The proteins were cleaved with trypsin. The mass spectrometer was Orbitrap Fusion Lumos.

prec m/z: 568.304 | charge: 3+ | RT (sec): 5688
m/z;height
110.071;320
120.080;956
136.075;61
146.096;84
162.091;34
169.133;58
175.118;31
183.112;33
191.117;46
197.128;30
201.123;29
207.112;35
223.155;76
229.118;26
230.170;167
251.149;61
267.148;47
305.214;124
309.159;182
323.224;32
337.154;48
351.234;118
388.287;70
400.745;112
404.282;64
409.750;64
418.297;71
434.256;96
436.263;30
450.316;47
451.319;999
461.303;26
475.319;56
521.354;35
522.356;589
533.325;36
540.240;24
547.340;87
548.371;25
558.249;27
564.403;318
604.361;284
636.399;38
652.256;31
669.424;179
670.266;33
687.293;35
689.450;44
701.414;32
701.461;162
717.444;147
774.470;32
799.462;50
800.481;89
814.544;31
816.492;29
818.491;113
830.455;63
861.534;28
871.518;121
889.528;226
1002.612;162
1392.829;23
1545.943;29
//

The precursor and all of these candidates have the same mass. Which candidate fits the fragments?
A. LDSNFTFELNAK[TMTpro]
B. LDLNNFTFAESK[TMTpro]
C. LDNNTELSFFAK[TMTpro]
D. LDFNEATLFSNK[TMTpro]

Choose C, LDNNTELSFFAK[TMTpro].

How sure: very high, 99%
Peak assignments: imm(F) (120.08) | a2 (201.12) | b2 (229.12) | cleaved tag (305.21) | y1 (451.32) | y2 (522.36) | b5-H2O (540.24) | b5 (558.25) | y3 (669.42) | b6-NH3 (670.27) | b6 (687.29) | y4-NH3 (799.46) | y4 (816.49)